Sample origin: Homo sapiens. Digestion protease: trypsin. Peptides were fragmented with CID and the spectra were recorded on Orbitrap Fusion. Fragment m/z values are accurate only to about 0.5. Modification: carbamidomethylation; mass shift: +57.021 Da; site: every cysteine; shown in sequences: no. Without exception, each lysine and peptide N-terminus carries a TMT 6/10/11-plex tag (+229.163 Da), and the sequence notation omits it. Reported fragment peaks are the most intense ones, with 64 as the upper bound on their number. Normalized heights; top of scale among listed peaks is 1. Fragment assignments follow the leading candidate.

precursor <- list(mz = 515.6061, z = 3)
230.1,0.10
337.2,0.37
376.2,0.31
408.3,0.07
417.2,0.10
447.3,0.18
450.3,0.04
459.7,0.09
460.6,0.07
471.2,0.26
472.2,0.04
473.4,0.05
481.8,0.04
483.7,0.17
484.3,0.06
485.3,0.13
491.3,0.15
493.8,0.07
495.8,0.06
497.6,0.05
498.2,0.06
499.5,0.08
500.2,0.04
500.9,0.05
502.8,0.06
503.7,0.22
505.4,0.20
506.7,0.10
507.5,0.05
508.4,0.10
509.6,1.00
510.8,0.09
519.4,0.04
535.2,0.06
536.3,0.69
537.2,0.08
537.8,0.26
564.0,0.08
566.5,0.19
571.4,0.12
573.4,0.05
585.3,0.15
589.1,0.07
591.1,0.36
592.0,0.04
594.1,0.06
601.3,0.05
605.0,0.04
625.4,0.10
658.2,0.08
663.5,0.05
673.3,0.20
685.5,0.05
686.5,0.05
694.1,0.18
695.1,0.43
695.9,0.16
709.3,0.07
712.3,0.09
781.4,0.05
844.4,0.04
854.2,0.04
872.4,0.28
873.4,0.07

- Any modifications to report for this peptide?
  No reportable modification.

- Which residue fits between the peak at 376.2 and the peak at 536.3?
  It works out to 160.1, which fits cysteine (C) with carbamidomethylation (residue mass 160.0).

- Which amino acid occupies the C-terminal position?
  Lysine, symbol K.

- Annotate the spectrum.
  [(376.2, "y1 +K"), (536.3, "y2 +C"), (673.3, "y3 +H"), (337.2, "y3^2"), (417.2, "y4^2 +C"), (537.8, "y7^2 +PGS"), (471.2, "b3 +GLA"), (625.4, "b5 +PG"), (712.3, "b6 +S"), (872.4, "b7 +C"), (505.4, "b8^2 +H"), (585.3, "b9^2 +C"), (509.6, "prec-H2O^3"), (472.2, "b3 isotope"), (537.2, "y2 isotope"), (873.4, "b7 isotope")]

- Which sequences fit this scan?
  GLAPGSCHCK
Estimated confidence: very high, 99%
Other possibilities: n/a

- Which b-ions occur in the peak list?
  b3, b5, b6, b7, b8 and b9.

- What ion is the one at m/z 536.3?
  m/z 536.3 corresponds to y2, i.e. the last 2 residues (CK), charge 1+.

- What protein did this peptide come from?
  Laminin subunit alpha-2 (LAMA2, P24043), residues 436 to 445.